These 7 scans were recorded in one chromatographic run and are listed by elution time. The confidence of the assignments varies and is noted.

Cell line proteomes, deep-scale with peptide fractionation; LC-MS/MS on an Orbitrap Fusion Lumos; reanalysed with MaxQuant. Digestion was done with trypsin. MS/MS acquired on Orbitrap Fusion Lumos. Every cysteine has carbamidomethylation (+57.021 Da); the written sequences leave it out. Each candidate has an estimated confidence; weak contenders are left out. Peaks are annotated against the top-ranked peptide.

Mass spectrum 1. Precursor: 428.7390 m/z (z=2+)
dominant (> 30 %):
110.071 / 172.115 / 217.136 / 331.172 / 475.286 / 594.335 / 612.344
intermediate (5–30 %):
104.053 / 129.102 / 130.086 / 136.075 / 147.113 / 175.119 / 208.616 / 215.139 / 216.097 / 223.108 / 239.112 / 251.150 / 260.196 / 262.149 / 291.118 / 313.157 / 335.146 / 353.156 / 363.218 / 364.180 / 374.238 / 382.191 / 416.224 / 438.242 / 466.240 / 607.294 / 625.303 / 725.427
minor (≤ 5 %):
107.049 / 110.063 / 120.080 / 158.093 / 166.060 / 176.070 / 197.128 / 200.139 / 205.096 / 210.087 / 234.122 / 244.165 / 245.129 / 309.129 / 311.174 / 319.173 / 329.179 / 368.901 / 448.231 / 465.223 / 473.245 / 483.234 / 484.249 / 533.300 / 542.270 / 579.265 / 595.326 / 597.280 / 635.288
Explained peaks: 147.11 -> y_1 +K; 260.20 -> y_2 +L; 374.24 -> y_3 +N; 475.29 -> y_4 +T; 612.34 -> y_5 +H; 725.43 -> y_6 +I; 363.22 -> y_6 2+; 245.13 -> b_2 +MI; 382.19 -> b_3 +H; 483.23 -> b_4 +T; 597.28 -> b_5 +N; 129.10 -> y_1-H2O; 130.09 -> y_1-NH3; 594.34 -> y_5-H2O; 364.18 -> b_3-H2O; 465.22 -> b_4-H2O; 579.27 -> b_5-H2O; 217.14 -> a_2; 216.10 -> int. TN; 239.11 -> int. HT; 251.15 -> int. IH; 329.18 -> int. TNL; 335.15 -> int. HTN-H2O; 353.16 -> int. HTN; 466.24 -> int. IHTN; 104.05 -> M immonium; 110.07 -> H immonium
Proposed peptide: MIHTNLK
Estimated confidence: 99%
Elemental formula: C37H65N11O10S | Explained intensity: 64% | Backbone bonds with an ion: 6 of 6 | Order not shown by the fragments: none

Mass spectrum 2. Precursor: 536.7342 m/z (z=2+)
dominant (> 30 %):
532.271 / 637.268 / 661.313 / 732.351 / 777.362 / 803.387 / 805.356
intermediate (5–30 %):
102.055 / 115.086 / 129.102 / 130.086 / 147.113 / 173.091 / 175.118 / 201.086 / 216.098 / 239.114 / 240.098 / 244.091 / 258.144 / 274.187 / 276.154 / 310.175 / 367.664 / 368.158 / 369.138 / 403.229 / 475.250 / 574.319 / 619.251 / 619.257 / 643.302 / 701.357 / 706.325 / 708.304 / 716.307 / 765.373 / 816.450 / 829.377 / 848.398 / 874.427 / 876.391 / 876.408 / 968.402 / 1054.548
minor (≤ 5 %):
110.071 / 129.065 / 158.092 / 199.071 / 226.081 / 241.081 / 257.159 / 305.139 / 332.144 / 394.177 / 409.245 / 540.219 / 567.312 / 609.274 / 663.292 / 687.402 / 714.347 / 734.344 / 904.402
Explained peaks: 147.11 -> y_1 +K; 409.25 -> y_3 +YV; 567.31 -> y_5 +SA; 714.35 -> y_6 +M(ox); 829.38 -> y_7 +D; 244.09 -> b_2 +NE; 129.10 -> y_1-H2O; 130.09 -> y_1-NH3; 765.37 -> y_7-CH4SO; 226.08 -> b_2-H2O; 216.10 -> a_2; 102.06 -> E immonium
Proposed peptide: NEDM(ox)SAYVK
Estimated confidence: 90%
Elemental formula: C44H69N11O18S | Explained intensity: 9% | Backbone bonds with an ion: 5 of 8 | Order not shown by the fragments: N1-E2, S5-A6, Y7-V8

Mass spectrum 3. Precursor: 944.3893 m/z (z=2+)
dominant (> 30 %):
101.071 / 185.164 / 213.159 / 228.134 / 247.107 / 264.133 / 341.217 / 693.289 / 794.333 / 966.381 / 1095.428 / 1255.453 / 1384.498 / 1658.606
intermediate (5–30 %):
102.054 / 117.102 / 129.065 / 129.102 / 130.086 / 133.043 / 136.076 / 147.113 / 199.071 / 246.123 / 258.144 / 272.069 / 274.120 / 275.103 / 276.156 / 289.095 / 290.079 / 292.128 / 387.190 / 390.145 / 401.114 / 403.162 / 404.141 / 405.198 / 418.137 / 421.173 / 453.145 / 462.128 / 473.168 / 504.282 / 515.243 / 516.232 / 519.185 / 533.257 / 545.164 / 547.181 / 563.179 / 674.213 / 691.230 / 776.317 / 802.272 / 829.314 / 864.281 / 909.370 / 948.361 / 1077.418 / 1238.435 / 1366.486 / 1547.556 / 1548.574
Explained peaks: 147.11 -> y_1 +K; 276.16 -> y_2 +E; 405.20 -> y_3 +E; 533.26 -> y_4 +Q; 693.29 -> y_5 +C; 794.33 -> y_6 +T; 909.37 -> y_7 +D; 966.38 -> y_8 +G; 1095.43 -> y_9 +E; 1255.45 -> y_10 +C; 1384.50 -> y_11 +E; 1547.56 -> y_12 +Y; 213.16 -> b_2 +IV; 341.22 -> b_3 +Q; 504.28 -> b_4 +Y; 129.10 -> y_1-H2O; 130.09 -> y_1-NH3; 258.14 -> y_2-H2O; 387.19 -> y_3-H2O; 515.24 -> y_4-H2O; 516.23 -> y_4-NH3; 948.36 -> y_8-H2O; 1238.44 -> y_10-NH3; 1366.49 -> y_11-H2O; 1658.61 -> y_13-NH3; 829.31 -> y_13-H2O 2+; 1077.42 -> b_9-NH3; 185.16 -> a_2; 228.13 -> int. VQ; 264.13 -> int. QY-CO; 272.07 -> int. EC-H2O; 289.10 -> int. CQ; 290.08 -> int. EC; 292.13 -> int. QY; 390.15 -> int. TCQ; 403.16 -> int. QYE-H2O; 418.14 -> int. CQE; 421.17 -> int. QYE; 453.15 -> int. YEC; 462.13 -> int. CEGD; 519.19 -> int. TCQE; 547.18 -> int. CQEE; 101.07 -> Q immonium; 102.05 -> E immonium; 133.04 -> C(cam) immonium; 136.08 -> Y immonium
Proposed peptide: IVQYECEGDTCQEEK
Estimated confidence: 75%
Next best: LVQYECEGDTCQEEK - 20%
The I/L forms fit the peaks equally well.

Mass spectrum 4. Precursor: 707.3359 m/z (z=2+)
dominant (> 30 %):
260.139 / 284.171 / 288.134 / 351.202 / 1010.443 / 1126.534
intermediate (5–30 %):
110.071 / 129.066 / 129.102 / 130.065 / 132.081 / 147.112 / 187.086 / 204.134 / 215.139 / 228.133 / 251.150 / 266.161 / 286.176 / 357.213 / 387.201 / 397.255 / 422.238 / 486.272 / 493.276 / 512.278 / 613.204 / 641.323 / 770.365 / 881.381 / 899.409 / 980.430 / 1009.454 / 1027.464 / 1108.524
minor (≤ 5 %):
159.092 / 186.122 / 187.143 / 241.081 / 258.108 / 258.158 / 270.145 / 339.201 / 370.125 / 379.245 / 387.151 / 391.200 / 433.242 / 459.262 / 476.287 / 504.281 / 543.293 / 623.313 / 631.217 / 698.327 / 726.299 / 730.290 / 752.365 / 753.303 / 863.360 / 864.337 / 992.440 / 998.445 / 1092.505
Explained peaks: 147.11 -> y_1 +K; 284.17 -> y_2 +H; 397.26 -> y_3 +I; 512.28 -> y_4 +D; 641.32 -> y_5 +E; 770.37 -> y_6 +E; 899.41 -> y_7 +E; 1027.46 -> y_8 +Q; 1126.53 -> y_9 +V; 288.13 -> b_2 +TW; 387.20 -> b_3 +V; 129.10 -> y_1-H2O; 266.16 -> y_2-H2O; 379.25 -> y_3-H2O; 623.31 -> y_5-H2O; 1009.45 -> y_8-H2O; 1010.44 -> y_8-NH3; 1108.52 -> y_9-H2O; 260.14 -> a_2; 698.33 -> parent-H2O 2+; 228.13 -> int. VQ; 251.15 -> int. IH; 258.11 -> int. QE; 387.15 -> int. QEE; 110.07 -> H immonium; 159.09 -> W immonium
Proposed peptide: TWVQEEEDIHK
Estimated confidence: 99%
Elemental formula: C62H92N16O22 | Explained intensity: 63% | Backbone bonds with an ion: 9 of 10 | Order not shown by the fragments: T1-W2

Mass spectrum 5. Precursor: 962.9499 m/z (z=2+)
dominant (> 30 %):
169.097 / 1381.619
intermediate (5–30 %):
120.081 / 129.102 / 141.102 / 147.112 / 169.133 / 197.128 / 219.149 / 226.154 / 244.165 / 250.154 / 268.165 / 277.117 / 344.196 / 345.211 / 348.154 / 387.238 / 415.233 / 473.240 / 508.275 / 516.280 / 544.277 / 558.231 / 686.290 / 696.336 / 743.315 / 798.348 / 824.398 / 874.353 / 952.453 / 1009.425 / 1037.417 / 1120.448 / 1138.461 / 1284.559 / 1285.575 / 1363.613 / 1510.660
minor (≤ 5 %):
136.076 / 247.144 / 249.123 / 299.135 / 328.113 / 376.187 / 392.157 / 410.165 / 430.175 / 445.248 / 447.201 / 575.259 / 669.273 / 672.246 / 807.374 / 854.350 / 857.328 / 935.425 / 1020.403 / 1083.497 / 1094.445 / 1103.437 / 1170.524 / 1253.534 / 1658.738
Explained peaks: 147.11 -> y_1 +K; 244.17 -> y_2 +P; 345.21 -> y_3 +T; 508.28 -> y_4 +Y; 696.34 -> y_6 +GM; 824.40 -> y_7 +Q; 952.45 -> y_8 +Q; 1083.50 -> y_9 +M; 1170.52 -> y_10 +S; 1284.56 -> y_12 +GG; 1381.62 -> y_13 +P; 1510.66 -> y_14 +E; 169.10 -> b_2 +AP; 268.17 -> b_3 +V; 415.23 -> b_4 +F; 544.28 -> b_5 +E; 129.10 -> y_1-H2O; 226.15 -> y_2-H2O; 807.37 -> y_7-NH3; 935.43 -> y_8-NH3; 1363.61 -> y_13-H2O; 250.15 -> b_3-H2O; 141.10 -> a_2; 387.24 -> a_4; 516.28 -> a_5; 169.13 -> int. PV-CO; 197.13 -> int. PV; 219.15 -> int. VF-CO; 247.14 -> int. VF; 249.12 -> int. FE-CO; 277.12 -> int. FE; 299.14 -> int. PGGS; 344.20 -> int. PVF; 376.19 -> int. VFE; 430.18 -> int. PGGSM; 473.24 -> int. PVFE; 558.23 -> int. PGGSMQ; 120.08 -> F immonium; 136.08 -> Y immonium
Proposed peptide: APVFEPGGSMQQGMYTPK
Estimated confidence: 99%
Elemental formula: C85H129N21O26S2 | Explained intensity: 77% | Backbone bonds with an ion: 14 of 17 | Order not shown by the fragments: A1-P2, G13-M14

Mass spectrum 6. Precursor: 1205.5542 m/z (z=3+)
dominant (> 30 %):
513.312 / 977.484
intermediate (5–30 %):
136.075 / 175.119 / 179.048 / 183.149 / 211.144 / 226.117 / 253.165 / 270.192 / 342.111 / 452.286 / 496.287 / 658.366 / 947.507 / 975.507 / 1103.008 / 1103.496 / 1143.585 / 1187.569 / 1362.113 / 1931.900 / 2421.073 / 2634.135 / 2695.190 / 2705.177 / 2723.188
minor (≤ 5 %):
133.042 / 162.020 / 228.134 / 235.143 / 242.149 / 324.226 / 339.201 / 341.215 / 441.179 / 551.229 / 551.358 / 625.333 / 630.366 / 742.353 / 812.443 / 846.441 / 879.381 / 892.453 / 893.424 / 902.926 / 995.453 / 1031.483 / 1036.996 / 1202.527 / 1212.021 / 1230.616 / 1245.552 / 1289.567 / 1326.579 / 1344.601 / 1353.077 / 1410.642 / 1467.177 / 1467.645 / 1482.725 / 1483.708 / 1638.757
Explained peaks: 179.05 -> y_1 +C; 342.11 -> y_2 +Y; 441.18 -> y_3 +V; 892.45 -> y_7; 1410.64 -> y_13; 270.19 -> b_2 +LR; 658.37 -> b_6; 812.44 -> b_8 +PG; 975.51 -> b_9 +Y; 1143.59 -> b_11 +PA; 1230.62 -> b_12 +S; 1482.73 -> b_14 +HD; 1931.90 -> b_18; 1103.01 -> b_21 2+ +GTD; 2421.07 -> b_23 +TD; 1326.58 -> b_26 2+ +SSG; 2723.19 -> b_27 +A; 1362.11 -> b_27 2+; 1467.18 -> b_29 2+ +PL; 551.23 -> y_4-H2O; 253.17 -> b_2-NH3; 175.12 -> b_3-H2O 2+; 1638.76 -> b_16-H2O; 893.42 -> b_17-H2O 2+; 1037.00 -> b_20-NH3 2+; 1202.53 -> b_23-NH3 2+; 1245.55 -> b_24-H2O 2+; 1289.57 -> b_25-NH3 2+; 2634.14 -> b_26-H2O; 2705.18 -> b_27-H2O; 1353.08 -> b_27-H2O 2+; 947.51 -> a_9; 2695.19 -> a_27; 183.15 -> int. PL-CO; 211.14 -> int. PL; 226.12 -> int. GAP; 228.13 -> int. QV; 242.15 -> int. LQ; 324.23 -> int. PLL; 339.20 -> int. GAPL; 341.22 -> int. LQV; 452.29 -> int. PLLQ; 551.36 -> int. PLLQV; 133.04 -> C(cam) immonium; 136.08 -> Y immonium
Proposed peptide: LRPYGAPGYPASHDSSFQGTDTDSSGAPLLQVYC
Estimated confidence: 90%
Elemental formula: C158H232N42O54S | Explained intensity: 62% | Backbone bonds with an ion: 16 of 33 | Order not shown by the fragments: L1-R2, P3-A6, P7-G8, P10-A11, H13-D14, S15-Q18, G19-D21, T22-D23, S24-G26, P28-L29, L30-Q31

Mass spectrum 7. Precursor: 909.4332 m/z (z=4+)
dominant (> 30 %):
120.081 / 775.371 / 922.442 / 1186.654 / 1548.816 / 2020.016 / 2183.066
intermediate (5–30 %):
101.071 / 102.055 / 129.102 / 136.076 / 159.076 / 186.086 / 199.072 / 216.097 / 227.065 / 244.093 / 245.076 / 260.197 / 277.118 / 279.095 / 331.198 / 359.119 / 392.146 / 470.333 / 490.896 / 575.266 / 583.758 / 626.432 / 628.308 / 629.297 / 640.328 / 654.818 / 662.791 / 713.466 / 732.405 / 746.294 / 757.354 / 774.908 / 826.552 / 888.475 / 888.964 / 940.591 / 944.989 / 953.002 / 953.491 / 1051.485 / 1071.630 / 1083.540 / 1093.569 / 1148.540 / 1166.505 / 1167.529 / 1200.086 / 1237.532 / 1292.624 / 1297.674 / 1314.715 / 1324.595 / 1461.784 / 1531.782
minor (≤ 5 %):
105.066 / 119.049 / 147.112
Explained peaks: 147.11 -> y_1 +K; 260.20 -> y_2 +L; 470.33 -> y_4 +PL; 626.43 -> y_5 +R; 713.47 -> y_6 +S; 826.55 -> y_7 +L; 940.59 -> y_8 +N; 1071.63 -> y_9 +M; 1186.65 -> y_10 +D; 1314.72 -> y_11 +Q; 1461.78 -> y_12 +F; 1548.82 -> y_13 +S; 774.91 -> y_13 2+; 888.48 -> y_15 2+ +NL; 953.00 -> y_16 2+ +E; 2020.02 -> y_17 +D; 2183.07 -> y_18 +Y; 1292.62 -> y_22 2+; 628.31 -> b_7; 775.37 -> b_8 +F; 922.44 -> b_9 +F; 1051.49 -> b_10 +E; 1166.51 -> b_11 +D; 583.76 -> b_11 2+; 1237.53 -> b_12 +A; 1324.60 -> b_13 +S; 662.79 -> b_13 2+; 129.10 -> y_1-H2O; 1297.67 -> y_11-NH3; 1531.78 -> y_13-NH3; 1083.54 -> y_18-NH3 2+; 757.35 -> b_8-H2O; 159.08 -> int. AS; 186.09 -> int. GQ; 216.10 -> int. SQ; 227.07 -> int. ED-H2O; 244.09 -> int. EN; 245.08 -> int. ED; 277.12 -> int. FE; 279.10 -> int. YD; 359.12 -> int. DEN; 392.15 -> int. FED; 101.07 -> Q immonium; 102.06 -> E immonium; 120.08 -> F immonium; 136.08 -> Y immonium
Proposed peptide: KGQEAGGFFEDASQYDENLSFQDMNLSRPLLK
Estimated confidence: 99%
Elemental formula: C159H240N42O54S | Explained intensity: 86% | Backbone bonds with an ion: 23 of 31 | Order not shown by the fragments: K1-G7, N18-L19, P29-L30